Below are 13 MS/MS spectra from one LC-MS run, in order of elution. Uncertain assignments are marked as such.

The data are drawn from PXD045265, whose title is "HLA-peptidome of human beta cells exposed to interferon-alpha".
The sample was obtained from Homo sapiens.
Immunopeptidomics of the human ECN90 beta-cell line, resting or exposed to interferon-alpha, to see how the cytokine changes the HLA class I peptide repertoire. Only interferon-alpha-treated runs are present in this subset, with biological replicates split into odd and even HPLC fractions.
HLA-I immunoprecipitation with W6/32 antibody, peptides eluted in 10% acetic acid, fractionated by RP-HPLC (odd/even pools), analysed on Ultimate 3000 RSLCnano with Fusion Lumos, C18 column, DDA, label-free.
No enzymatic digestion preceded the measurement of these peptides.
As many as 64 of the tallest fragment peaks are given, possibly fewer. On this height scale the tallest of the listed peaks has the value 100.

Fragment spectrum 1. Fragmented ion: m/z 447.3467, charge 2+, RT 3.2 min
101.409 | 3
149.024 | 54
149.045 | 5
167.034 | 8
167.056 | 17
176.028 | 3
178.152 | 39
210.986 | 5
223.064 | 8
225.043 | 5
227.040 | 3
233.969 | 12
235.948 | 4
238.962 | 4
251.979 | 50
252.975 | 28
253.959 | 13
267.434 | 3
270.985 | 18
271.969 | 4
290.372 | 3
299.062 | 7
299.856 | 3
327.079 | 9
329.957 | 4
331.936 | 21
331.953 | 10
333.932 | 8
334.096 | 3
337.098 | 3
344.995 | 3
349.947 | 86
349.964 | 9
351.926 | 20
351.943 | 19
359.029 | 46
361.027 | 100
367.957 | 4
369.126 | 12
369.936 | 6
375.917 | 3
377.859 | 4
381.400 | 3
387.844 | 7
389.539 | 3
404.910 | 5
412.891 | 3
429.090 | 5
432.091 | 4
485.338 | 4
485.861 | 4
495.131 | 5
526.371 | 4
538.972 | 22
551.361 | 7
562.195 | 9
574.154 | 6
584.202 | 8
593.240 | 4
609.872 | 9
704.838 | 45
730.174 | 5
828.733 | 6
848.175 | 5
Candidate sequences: no peptide assigned
Measured neutral mass: 892.679 Da

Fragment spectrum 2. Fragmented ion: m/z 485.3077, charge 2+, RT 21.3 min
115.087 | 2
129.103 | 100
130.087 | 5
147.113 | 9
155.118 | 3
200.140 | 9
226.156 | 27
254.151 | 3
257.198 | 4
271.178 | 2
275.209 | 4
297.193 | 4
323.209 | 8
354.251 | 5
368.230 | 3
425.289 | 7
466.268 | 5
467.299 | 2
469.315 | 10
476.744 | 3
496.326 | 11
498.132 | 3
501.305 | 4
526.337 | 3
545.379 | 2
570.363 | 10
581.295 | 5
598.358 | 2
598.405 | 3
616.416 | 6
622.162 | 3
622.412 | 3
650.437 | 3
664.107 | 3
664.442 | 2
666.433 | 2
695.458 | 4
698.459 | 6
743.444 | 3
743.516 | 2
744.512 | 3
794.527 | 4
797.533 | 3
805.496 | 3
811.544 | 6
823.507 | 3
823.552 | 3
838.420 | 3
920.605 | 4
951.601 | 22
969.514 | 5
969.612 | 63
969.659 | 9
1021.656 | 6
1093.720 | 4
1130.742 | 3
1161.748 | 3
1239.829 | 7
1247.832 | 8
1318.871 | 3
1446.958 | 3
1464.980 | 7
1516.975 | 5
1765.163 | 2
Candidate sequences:
1) GTLKTPPKK 90%
Measured neutral mass: 968.601 Da
Annotation: 129.103: y1-18, 130.087: y1-17, 147.113: y1, 254.151: b3-18, 257.198: y2-18, 275.209: y2, 354.251: y3-18, 469.315: y4, 501.305: b5, 570.363: y5, 598.358: b6, 698.459: y6, 805.496: b8-18, 811.544: y7, 823.507: b8, 969.612: p

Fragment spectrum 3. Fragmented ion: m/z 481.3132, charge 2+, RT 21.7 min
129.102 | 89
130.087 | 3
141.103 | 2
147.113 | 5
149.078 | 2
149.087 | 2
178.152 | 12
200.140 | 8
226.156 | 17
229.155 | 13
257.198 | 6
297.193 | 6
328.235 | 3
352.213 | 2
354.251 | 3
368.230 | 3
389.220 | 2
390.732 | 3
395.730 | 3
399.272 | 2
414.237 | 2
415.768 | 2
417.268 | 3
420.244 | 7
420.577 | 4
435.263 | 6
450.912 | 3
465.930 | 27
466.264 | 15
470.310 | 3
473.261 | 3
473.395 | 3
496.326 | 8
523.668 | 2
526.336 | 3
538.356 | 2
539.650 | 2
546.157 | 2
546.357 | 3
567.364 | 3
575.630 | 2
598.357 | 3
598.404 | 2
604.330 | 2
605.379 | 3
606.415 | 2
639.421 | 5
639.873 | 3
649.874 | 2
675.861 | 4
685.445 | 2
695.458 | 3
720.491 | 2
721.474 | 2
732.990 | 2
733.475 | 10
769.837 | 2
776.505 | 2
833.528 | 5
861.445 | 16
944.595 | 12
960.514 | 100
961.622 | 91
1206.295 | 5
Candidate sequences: unidentified
Measured neutral mass: 960.612 Da

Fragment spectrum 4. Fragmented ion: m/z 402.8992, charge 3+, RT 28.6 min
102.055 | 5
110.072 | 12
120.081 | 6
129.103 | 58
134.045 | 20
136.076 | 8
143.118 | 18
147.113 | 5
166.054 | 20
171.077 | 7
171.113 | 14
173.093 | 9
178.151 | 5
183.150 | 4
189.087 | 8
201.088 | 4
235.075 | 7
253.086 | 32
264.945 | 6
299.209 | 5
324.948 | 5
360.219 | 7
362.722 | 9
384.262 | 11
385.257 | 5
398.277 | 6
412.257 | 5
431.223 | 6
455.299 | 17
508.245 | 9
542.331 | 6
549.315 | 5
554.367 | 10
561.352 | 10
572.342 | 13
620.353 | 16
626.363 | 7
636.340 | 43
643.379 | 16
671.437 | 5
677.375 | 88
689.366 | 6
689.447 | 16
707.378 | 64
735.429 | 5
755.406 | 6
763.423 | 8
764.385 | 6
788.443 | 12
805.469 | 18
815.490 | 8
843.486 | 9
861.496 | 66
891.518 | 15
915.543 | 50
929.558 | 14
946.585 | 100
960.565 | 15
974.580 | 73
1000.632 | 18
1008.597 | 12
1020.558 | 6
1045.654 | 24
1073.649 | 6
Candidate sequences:
1) RIYKKGDIVD 95%
Measured neutral mass: 1205.676 Da
Annotation: 134.045: y1, 136.076: imm(Y), 561.352: b4, 671.437: b5-18, 689.447: b5, 843.486: b7-18, 861.496: b7, 946.585: a8, 974.580: b8, 1045.654: a9, 1073.649: b9
Apparently also in the isolation window: VAKVGVSM[+15.9949], charge 2, m/z 403.73; its peaks: 166.054: y1, 171.113: b2, 253.086: y2, 299.209: b3, 398.277: b4, 455.299: b5, 508.245: y5, 554.367: b6, 636.340: y6, 707.378: y7

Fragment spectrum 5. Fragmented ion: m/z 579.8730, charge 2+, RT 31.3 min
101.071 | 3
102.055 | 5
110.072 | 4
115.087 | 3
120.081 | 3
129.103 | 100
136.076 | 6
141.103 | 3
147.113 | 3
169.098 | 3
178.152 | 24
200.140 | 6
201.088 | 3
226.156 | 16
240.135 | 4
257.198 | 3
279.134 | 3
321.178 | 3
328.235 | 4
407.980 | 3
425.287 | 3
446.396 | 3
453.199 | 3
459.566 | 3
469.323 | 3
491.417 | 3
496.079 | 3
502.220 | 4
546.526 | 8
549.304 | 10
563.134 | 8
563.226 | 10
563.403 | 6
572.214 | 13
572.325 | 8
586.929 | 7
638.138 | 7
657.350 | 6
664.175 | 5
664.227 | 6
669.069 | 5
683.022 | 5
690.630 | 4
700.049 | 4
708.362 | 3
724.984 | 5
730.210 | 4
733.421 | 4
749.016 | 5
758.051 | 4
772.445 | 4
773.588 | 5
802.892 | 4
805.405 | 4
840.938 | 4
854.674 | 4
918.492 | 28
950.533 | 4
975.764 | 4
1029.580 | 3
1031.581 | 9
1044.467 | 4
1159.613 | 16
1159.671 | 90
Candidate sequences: unidentified
Measured neutral mass: 1157.731 Da

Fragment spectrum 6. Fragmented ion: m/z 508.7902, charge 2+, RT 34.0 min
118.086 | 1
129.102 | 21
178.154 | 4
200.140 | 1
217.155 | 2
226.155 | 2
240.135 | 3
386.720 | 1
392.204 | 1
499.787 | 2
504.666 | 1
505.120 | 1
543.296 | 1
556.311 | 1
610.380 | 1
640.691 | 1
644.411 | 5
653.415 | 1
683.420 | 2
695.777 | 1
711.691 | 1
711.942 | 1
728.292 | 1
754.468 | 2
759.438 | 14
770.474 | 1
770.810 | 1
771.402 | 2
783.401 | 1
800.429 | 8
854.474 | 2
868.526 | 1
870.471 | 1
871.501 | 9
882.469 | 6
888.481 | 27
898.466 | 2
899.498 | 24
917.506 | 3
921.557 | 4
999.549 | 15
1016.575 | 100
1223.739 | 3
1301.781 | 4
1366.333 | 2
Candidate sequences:
1) KEDIRKEV 95%
Measured neutral mass: 1015.566 Da
Annotation: 118.086: y1, 240.135: b2-18, 499.787: p-18^2+, 644.411: y5, 759.438: y6, 870.471: y7-18, 871.501: a7, 882.469: b7-17, 888.481: y7, 899.498: b7, 1016.575: p

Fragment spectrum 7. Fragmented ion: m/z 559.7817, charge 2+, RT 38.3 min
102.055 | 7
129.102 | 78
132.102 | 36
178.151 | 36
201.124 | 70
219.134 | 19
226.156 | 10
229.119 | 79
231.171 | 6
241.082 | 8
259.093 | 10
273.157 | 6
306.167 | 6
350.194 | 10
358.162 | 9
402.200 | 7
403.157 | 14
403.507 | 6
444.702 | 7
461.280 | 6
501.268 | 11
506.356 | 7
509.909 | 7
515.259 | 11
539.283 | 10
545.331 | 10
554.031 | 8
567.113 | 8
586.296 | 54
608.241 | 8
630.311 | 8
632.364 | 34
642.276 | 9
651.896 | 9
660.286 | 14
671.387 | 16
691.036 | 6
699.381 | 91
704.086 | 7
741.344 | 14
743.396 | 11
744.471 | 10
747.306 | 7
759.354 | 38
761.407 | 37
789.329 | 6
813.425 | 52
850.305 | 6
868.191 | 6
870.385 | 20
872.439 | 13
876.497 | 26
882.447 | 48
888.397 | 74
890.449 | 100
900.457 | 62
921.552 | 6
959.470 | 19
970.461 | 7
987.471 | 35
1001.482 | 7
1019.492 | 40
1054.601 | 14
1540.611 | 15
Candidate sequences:
1) VEEESGKEVL 98%
Measured neutral mass: 1117.549 Da
Annotation: 102.055: imm(E), 132.102: y1, 201.124: a2, 229.119: b2, 231.171: y2, 241.082: internal-EE-18, 259.093: internal-EE, 273.157: internal-SGK, 358.162: b3, 402.200: internal-ESGK, 444.702: b8^2+, 545.331: y5, 632.364: y6, 741.344: b7-18, 743.396: y7-18, 759.354: b7, 761.407: y7, 870.385: b8-18, 872.439: y8-18, 888.397: b8, 890.449: y8, 959.470: a9, 987.471: b9, 1001.482: y9-18, 1019.492: y9

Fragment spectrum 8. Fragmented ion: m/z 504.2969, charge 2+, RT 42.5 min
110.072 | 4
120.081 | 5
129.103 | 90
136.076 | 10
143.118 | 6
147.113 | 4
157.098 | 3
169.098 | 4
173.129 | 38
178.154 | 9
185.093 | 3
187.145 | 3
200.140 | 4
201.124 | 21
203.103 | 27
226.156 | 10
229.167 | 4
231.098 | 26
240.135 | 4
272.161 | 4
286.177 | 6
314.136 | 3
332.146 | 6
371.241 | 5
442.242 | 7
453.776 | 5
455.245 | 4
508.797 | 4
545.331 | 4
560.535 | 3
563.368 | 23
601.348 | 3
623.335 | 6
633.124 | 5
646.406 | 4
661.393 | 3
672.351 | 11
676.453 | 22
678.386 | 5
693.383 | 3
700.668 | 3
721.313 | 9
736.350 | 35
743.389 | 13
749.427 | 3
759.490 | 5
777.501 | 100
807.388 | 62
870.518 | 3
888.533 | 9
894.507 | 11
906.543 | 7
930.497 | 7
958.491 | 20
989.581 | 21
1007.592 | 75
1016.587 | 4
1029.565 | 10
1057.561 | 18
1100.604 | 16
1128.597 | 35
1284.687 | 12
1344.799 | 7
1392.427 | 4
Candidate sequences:
1) TETLFRKI 90%
Measured neutral mass: 1006.579 Da
Annotation: 120.081: imm(F), 203.103: a2, 231.098: b2, 314.136: b3-18, 332.146: b3, 453.776: y7^2+, 563.368: y4, 676.453: y5, 759.490: y6-18, 777.501: y6, 888.533: y7-18, 906.543: y7, 1007.592: p

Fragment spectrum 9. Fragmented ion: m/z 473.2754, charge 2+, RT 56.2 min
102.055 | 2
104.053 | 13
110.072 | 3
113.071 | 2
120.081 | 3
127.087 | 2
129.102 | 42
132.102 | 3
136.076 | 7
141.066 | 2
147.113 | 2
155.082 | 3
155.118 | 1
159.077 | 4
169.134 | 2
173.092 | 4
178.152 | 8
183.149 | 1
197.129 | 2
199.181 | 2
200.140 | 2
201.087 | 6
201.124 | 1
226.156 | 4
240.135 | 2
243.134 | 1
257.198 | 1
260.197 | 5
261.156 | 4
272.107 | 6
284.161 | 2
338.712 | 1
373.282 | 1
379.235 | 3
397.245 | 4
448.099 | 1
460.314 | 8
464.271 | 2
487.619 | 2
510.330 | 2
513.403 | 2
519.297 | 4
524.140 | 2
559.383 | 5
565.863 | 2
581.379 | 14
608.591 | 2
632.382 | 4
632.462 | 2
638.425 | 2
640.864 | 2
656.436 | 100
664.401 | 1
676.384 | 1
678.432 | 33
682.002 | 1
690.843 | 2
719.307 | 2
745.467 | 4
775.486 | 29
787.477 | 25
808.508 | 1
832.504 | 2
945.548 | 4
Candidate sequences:
1) GTMPVSLLK 99%
Measured neutral mass: 944.536 Da
Annotation: 104.053: imm(M), 129.102: y1-18, 141.066: b2-18, 147.113: y1, 159.077: b2, 169.134: internal-PV-28, 197.129: internal-PV, 201.124: internal-SL, 260.197: y2, 272.107: b3-18, 284.161: internal-PVS, 373.282: y3, 397.245: internal-PVSL, 460.314: y4, 464.271: p-18^2+, 510.330: internal-PVSLL, 559.383: y5, 638.425: y6-18, 656.436: y6, 787.477: y7, 945.548: p

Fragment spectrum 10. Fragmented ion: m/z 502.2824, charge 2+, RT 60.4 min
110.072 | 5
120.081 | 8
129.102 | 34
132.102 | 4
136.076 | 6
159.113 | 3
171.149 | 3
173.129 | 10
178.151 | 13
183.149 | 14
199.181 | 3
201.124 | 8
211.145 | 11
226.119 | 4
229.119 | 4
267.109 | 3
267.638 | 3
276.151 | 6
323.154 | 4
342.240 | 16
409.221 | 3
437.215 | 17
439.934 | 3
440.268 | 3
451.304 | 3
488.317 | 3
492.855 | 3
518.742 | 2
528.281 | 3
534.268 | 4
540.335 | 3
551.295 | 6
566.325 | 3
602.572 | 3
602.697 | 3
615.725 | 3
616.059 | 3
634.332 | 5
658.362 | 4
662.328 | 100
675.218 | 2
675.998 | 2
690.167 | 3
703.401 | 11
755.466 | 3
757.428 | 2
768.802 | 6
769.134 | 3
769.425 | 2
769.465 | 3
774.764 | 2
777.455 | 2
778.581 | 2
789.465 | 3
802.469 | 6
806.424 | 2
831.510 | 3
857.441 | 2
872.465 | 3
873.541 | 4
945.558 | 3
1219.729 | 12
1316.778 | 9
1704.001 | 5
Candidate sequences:
1) HEGLPQPLI 80%
Measured neutral mass: 1002.550 Da
Annotation: 110.072: imm(H), 132.102: y1, 267.109: b2, 267.638: b5^2+, 323.154: b6-17^2+, 342.240: y3, 409.221: a4, 437.215: b4, 534.268: b5, 634.332: a6, 662.328: b6, 872.465: b8

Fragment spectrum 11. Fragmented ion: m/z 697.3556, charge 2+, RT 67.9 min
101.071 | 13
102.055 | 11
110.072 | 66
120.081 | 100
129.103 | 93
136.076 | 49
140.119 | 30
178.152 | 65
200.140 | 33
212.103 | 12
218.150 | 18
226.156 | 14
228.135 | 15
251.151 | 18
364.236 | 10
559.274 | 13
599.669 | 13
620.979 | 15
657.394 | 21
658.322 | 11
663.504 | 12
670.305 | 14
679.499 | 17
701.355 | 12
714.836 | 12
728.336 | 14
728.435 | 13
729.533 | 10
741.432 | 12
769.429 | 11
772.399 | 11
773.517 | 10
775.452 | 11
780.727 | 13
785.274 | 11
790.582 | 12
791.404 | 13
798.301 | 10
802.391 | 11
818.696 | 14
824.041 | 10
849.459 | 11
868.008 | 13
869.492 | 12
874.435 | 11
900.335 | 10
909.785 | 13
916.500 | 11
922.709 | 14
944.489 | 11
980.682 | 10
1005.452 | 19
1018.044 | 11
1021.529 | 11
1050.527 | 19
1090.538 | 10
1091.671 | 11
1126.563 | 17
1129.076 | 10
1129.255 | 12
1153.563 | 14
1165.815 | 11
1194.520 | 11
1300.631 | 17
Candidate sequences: unassigned
Measured neutral mass: 1392.697 Da

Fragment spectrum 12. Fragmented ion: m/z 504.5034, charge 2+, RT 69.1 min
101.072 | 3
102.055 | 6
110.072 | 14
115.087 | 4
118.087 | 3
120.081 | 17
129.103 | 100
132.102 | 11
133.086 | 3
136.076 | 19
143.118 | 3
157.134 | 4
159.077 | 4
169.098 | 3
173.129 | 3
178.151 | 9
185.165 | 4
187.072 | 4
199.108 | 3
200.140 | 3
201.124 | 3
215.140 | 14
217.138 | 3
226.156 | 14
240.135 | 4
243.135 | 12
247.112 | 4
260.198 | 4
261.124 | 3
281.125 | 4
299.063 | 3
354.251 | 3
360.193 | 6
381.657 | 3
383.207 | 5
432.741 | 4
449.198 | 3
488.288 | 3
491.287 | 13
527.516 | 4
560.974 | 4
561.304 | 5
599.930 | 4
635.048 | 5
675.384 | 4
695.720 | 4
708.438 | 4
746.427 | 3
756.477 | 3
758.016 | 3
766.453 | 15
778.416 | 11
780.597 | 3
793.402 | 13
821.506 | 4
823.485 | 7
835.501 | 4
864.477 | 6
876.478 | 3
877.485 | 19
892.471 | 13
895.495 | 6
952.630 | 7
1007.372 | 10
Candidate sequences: unknown
Measured neutral mass: 1006.992 Da

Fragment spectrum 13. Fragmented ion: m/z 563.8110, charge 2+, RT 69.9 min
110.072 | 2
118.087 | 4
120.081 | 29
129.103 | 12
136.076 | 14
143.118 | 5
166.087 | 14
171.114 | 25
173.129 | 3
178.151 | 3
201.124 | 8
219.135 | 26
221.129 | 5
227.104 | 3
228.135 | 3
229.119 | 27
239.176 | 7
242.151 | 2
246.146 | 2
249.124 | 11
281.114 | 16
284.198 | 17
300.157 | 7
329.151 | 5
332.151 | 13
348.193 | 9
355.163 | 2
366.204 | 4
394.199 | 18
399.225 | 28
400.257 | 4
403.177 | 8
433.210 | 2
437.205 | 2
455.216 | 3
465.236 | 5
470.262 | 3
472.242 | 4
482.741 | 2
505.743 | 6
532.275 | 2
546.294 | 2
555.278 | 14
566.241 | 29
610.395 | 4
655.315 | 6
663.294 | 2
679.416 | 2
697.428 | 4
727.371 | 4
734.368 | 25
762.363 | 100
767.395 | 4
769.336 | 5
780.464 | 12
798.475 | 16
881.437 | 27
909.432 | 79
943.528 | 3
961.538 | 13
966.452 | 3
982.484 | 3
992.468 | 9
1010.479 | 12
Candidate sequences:
1) KTGLPLSTYF 95%
Measured neutral mass: 1125.607 Da
Annotation: 120.081: imm(F), 136.076: imm(Y), 166.087: y1, 329.151: y2, 400.257: b4, 610.395: b6, 679.416: b7-18, 697.428: b7, 727.371: y6, 780.464: b8-18, 798.475: b8, 943.528: b9-18, 961.538: b9